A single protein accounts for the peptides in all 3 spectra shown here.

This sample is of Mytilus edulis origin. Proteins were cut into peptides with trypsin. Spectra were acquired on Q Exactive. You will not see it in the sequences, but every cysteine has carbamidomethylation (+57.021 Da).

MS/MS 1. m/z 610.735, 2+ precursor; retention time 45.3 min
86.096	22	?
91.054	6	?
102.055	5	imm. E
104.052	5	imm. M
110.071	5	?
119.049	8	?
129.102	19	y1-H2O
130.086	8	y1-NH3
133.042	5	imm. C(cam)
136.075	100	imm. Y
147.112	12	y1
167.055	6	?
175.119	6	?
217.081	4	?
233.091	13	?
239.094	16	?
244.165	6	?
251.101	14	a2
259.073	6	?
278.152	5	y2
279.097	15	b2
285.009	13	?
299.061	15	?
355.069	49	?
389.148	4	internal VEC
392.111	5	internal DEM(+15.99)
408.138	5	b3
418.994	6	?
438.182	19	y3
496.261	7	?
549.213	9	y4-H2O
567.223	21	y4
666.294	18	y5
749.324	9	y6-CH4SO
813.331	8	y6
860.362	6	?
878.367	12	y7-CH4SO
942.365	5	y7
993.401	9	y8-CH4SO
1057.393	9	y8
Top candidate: YDEM(+15.99)VECMK (confidence 0.99)

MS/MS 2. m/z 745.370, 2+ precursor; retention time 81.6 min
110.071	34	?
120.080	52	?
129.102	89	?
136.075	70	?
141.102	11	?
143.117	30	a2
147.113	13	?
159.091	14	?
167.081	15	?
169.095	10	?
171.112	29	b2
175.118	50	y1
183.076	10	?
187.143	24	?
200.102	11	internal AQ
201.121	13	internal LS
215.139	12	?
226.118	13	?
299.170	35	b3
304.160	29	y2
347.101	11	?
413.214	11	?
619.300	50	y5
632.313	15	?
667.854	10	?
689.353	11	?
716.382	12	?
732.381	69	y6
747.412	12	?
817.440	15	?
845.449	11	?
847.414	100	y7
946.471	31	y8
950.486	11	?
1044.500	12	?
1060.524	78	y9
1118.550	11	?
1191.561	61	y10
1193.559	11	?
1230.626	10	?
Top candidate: VAQMNVDLSVEER (confidence 0.99)

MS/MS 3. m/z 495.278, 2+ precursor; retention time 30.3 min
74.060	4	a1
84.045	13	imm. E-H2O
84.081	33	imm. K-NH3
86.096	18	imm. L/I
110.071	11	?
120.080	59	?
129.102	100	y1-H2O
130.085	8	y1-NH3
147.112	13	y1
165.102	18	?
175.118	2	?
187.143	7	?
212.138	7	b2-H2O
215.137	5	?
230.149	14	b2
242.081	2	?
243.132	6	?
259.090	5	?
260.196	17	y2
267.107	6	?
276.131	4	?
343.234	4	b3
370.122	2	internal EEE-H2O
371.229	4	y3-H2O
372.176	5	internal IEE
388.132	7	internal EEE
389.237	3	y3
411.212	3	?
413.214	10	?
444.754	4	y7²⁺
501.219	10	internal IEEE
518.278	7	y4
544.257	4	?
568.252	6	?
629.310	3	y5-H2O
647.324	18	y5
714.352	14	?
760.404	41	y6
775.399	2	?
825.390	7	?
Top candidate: TKIEEELK (confidence 0.99)

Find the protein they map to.
14-3-3 protein epsilon (MEDL_53474, A0A8S3UF93).

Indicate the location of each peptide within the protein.
YDEMVECMK (20-28), VAQMNVDLSVEER (30-42), TKIEEELK (87-94).

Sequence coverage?
12% coverage, from 30 of 256 residues.